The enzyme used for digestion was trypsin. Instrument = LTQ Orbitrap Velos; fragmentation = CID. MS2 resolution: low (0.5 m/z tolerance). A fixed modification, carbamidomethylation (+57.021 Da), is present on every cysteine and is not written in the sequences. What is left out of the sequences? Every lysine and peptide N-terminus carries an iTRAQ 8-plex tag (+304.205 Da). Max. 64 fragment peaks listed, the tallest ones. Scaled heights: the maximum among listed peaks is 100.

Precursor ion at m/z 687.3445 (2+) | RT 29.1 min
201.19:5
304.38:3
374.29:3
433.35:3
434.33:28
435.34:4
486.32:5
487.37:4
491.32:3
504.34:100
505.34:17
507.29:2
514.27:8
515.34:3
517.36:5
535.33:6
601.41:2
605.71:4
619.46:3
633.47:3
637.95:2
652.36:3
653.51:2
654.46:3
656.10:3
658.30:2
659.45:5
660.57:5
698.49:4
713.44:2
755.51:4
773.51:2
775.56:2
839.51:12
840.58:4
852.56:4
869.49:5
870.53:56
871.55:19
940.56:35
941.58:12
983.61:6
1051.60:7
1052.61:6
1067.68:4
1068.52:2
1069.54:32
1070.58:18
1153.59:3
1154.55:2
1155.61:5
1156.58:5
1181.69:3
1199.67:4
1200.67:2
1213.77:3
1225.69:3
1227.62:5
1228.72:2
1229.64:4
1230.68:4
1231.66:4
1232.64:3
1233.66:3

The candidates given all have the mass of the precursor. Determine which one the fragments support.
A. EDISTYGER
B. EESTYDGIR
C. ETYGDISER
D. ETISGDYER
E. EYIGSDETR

(C)

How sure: confident
Identified fragments:
| m/z | ion |
|---|---|
| 304.38 | y2 |
| 374.29 | y3-NH3 |
| 434.33 | b1 |
| 435.34 | b1 isotope |
| 486.32 | y4-H2O |
| 504.34 | y4 |
| 505.34 | y4 isotope |
| 517.36 | b2-H2O |
| 535.33 | b2 |
| 601.41 | y5-H2O |
| 619.46 | y5 |
| 659.45 | y6-NH3 |
| 698.49 | b3 |
| 755.51 | b4 |
| 839.51 | y7 |
| 840.58 | y7 isotope |
| 852.56 | b5-H2O |
| 870.53 | b5 |
| 871.55 | b5 isotope |
| 940.56 | y8 |
| 941.58 | y8 isotope |
| 983.61 | b6 |
| 1181.69 | b8-H2O |
| 1199.67 | b8 |
| 1200.67 | b8 isotope |